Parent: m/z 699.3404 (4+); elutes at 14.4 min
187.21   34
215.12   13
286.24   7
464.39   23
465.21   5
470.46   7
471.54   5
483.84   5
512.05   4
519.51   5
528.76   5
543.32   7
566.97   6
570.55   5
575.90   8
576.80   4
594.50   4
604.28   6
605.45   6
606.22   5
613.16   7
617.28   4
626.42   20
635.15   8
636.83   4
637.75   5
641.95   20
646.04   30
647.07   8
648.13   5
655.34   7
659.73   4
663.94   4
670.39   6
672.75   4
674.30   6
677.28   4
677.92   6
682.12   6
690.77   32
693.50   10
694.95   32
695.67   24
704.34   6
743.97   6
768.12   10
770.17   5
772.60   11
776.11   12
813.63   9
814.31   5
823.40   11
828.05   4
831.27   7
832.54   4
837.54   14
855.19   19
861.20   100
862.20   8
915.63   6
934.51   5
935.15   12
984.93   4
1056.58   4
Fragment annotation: {"670.39": "y6+", "464.39": "y8++ +TR", "693.50": "y13++", "743.97": "y14++ +T", "772.60": "y15++ +G", "915.63": "y18++ +GQT", "768.12": "y22+++", "813.63": "y23+++ +H", "861.20": "y25+++ +AA", "215.12": "b2+ +TI", "286.24": "b3+ +A", "626.42": "b12++", "934.51": "b19++", "984.93": "b20++ +T", "776.11": "b23+++ +REA", "646.04": "b13-H2O++", "187.21": "a2+", "694.95": "p-H2O++++"}
Call: TIAAHREGEGQTGTGGQTDTREAPPEK
Certainty: almost certain, 99%
Modifications: none
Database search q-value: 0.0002
Precursor neutral mass: 2793.332 Da
Residues the ladder does not order: T1-I2, R6-E9, G10-T12, G15-D19, E22-A23, P24-K27

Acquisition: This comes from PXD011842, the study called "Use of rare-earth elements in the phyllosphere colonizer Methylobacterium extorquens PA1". Species sampled: Methylorubrum extorquens PA1. Sample conditions: strain: PA1; material: bacterial cells. Enzyme used for proteolysis: trypsin. Recorded with HCD fragmentation (instrument: Orbitrap Fusion). Fragment m/z values are accurate only to about 0.5.